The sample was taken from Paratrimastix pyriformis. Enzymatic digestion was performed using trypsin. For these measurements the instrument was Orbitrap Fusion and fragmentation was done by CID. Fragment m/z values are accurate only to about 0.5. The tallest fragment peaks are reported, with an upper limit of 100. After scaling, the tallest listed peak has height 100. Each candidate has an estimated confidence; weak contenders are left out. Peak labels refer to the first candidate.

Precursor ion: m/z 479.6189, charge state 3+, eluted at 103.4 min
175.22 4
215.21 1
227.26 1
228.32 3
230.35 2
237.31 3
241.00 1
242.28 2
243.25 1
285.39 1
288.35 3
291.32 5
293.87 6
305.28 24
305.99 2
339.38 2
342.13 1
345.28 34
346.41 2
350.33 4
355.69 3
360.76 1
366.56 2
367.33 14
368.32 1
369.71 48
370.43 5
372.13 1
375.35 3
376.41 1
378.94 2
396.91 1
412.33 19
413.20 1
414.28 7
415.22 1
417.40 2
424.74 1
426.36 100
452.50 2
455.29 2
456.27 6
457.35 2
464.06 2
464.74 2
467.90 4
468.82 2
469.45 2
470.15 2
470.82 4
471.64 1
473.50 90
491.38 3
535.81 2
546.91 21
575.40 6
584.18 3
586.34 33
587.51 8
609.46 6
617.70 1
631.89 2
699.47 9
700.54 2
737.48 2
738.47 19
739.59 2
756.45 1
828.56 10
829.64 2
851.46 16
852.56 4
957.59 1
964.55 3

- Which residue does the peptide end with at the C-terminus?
  Arginine (R).

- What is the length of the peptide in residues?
  Length: 10 residues.

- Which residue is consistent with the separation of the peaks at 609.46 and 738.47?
  Gap 129.01: glutamate (E), residue mass 129.04.

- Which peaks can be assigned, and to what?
  y1+: 175.22
y4++: 237.31
y2+: 288.35
y5++: 293.87
b3++: 305.28
y3+: 345.28
y6++: 350.33
b1+: 367.33
b1+ iso1: 368.32
b4++: 369.71
b5++: 426.36
y4-H2O+: 455.29
y4-NH3+: 456.27
y4-NH3+ iso1: 457.35
y9++: 535.81
b7++: 546.91
b8++: 575.40
y5+: 586.34
y5+ iso1: 587.51
b3+: 609.46
y6+: 699.47
y6+ iso1: 700.54
b4+: 738.47
b4+ iso1: 739.59
y7+: 828.56
y7+ iso1: 829.64
b5+: 851.46
b5+ iso1: 852.56
b6+: 964.55

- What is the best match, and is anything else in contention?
  [TMT6plex]-HLEELLQGLR
Confidence in the match: 0.99

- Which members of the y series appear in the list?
  y1, y2, y3, y4, y5, y6, y7 and y9.

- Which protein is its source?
  Leucine-rich repeat-containing protein 16 (PAPYR_6474, A0ABQ8UF81), residues 477 to 486.

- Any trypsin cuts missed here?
  None present.